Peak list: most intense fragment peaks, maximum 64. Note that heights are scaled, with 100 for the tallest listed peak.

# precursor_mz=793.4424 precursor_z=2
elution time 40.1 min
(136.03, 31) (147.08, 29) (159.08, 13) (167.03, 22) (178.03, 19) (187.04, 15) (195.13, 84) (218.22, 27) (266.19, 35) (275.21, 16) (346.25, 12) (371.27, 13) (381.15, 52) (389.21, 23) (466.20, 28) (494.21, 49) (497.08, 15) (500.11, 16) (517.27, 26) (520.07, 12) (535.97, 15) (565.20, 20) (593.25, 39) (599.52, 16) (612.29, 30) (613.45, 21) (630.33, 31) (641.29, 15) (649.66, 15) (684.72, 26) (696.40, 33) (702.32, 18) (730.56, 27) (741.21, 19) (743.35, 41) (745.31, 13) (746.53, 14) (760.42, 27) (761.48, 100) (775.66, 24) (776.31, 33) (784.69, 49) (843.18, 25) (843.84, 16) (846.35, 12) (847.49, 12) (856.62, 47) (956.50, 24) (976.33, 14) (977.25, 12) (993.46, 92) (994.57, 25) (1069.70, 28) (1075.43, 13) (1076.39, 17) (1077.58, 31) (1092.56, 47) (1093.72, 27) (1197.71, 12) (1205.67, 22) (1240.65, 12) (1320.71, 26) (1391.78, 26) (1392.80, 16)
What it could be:
#1 GHADIVHLLLQNGAK, 99%
PTMs: none; Elemental formula: C70H116N22O20; Calculated mass: 1584.8736 Da; Precursor mass error: -2.1 ppm; Bonds covered: 13 of 14; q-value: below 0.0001; Source protein: Kinase D-interacting substrate of 220 kDa (KIDINS220, Q9ULH0)
Annotation:
- 147.08: y1 +K
- 218.22: y2 +A
- 275.21: y3 +G
- 389.21: y4 +N
- 517.27: y5 +Q
- 630.33: y6 +L
- 743.35: y7 +L
- 856.62: y8 +L
- 993.46: y9 +H
- 1092.56: y10 +V
- 1205.67: y11 +I
- 1320.71: y12 +D
- 1391.78: y13 +A
- 696.40: y13^2
- 195.13: b2 +GH
- 266.19: b3 +A
- 381.15: b4 +D
- 494.21: b5 +I
- 593.25: b6 +V
- 956.50: b9 +HLL
- 1069.70: b10 +L
- 1197.71: b11 +Q
- 599.52: b11^2
- 371.27: y4-18
- 612.29: y6-18
- 167.03: a2
- 466.20: a5
- 565.20: a6
- 784.69: precursor-18^2
- 994.57: y9 isotope
- 1093.72: y10 isotope
- 1392.80: y13 isotope

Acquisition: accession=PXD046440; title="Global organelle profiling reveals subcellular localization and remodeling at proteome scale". The study covers Homo sapiens and Human coronavirus OC43. The study maps the subcellular location of human proteins by immuno-capture of organelles and subcellular structures from HEK293 cells carrying CRISPR-introduced endogenous tags, followed by mass spectrometry. It also profiles how protein localization changes after infection with coronavirus OC43. A centrifugation-based nuclear/organelle/cytosol fractionation complements the immunoprecipitations. Sample details: strain: HEK293; material: cells. Digestion was done with trypsin. Which instrument and fragmentation? Orbitrap Fusion Lumos and HCD. Fragment m/z values are accurate only to about 0.5.